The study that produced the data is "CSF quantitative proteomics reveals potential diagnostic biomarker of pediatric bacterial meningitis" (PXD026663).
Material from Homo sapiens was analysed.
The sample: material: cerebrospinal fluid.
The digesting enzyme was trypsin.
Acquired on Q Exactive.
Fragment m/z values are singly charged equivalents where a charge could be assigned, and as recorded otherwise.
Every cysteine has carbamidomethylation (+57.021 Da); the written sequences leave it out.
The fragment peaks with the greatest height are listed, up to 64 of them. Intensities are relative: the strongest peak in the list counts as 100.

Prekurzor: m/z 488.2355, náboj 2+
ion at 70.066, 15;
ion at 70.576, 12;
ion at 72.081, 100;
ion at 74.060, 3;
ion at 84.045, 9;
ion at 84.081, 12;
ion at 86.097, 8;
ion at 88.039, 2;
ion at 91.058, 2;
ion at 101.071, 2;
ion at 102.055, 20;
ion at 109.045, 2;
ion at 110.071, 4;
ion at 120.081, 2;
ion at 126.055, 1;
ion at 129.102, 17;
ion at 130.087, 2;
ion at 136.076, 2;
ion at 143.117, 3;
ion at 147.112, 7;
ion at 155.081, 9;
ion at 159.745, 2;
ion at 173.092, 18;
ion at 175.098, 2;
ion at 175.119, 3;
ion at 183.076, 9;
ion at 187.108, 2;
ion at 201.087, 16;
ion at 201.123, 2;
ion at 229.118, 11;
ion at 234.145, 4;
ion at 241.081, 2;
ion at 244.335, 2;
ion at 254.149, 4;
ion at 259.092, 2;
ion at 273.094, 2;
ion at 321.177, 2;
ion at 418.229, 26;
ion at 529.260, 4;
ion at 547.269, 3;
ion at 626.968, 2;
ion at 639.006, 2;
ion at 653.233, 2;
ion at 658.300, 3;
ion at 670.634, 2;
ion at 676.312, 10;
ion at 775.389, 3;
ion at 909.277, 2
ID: EAVEEPSSK
ID confidence: confident, 99%
Alternative assignments: none found
PTMs: none
Monoisotopic mass: 974.4557 Da
Mass error: +0.8 ppm
Share of listed intensity explained: 79%
Bonds covered: 7 of 8
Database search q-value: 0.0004
From protein: Chromogranin-A (CHGA, P10645)
Protein positions: 119-127
Observed mass: 974.456 Da
Order not fixed by the main ion series: E1-A2
Matched peaks:
147.112  y1
234.145  y2
321.177  y3
418.229  y4
547.269  y5
676.312  y6
775.389  y7
201.087  b2
129.102  y1-H2O
130.087  y1-NH3
529.260  y5-H2O
658.300  y6-H2O
183.076  b2-H2O
102.055  a1
173.092  a2
201.123  internal VE-CO
229.118  internal VE
241.081  internal EE-H2O
259.092  internal EE
70.066  Imm-P
72.081  Imm-V
84.045  Imm-E-H2O
84.081  Imm-K-NH3